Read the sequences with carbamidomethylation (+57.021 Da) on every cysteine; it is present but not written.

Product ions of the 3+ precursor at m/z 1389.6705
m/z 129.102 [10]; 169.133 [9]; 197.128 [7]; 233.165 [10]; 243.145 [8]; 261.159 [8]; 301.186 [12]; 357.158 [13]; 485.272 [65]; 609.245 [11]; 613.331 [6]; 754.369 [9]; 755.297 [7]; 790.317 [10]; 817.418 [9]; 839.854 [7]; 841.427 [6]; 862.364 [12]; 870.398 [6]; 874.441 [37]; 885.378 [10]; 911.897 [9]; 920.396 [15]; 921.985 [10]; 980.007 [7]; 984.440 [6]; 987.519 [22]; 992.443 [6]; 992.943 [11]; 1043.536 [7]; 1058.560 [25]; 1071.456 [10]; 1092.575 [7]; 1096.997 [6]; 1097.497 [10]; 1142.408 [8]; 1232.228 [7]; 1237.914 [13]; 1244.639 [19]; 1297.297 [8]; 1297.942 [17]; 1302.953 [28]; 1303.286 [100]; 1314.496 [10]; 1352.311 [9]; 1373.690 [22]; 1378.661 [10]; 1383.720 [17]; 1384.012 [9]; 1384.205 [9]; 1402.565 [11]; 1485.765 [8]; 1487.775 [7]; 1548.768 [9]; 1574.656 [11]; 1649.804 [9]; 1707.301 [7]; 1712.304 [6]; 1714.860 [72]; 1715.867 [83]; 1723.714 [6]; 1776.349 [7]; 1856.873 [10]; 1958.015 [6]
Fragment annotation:
ion	m/z
y3	301.186
y5	485.272
y6	613.331
y8	817.418
y9	874.441
y10	987.519
y11	1058.560
y12	1244.639
y13	1373.690
y16	1714.860
y17²⁺	921.985
y20²⁺	1092.575
y29²⁺	1548.768
y31²⁺	1649.804
y32²⁺	1707.301
y36³⁺	1302.953
b2	261.159
b6	754.369
b9	1071.456
b12	1402.565
b14	1574.656
b18²⁺	992.443
y1-H2O	129.102
b2-H2O	243.145
b20-H2O²⁺	1096.997
b20-NH3²⁺	1097.497
a2	233.165
PV-CO internal	169.133
PV internal	197.128
PVC internal	357.158
PVCHD internal	609.245
b18²⁺ M+1	992.943
y36³⁺ M+1	1303.286
y16 M+1	1715.867
What it could be:
  LFPVCHDSDESDTAKAVE[Dehydrated]VQNKPMIEWALGGFQPSGPK (confidence 30%)
  LFPVCHDSDESDT[Dehydrated]AKAVEVQNKPMIEWALGGFQPSGPK (confidence 5%)
The site of the modification is ambiguous.
Observed mass: 4165.990 Da

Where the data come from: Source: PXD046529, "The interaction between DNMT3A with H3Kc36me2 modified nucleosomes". Sample organism: Homo sapiens. Experimental condition: material: recombinant DNMT3A1 (1-427) in complex with H3Kc36me2 nucleosomes; treatment: EDC/sulfo-NHS cross-linking; extract: gel bands above DNMT3A1 1-427, tryptic digest. The proteins were cleaved with trypsin. The experiment used Orbitrap Fusion Lumos as its mass spectrometer.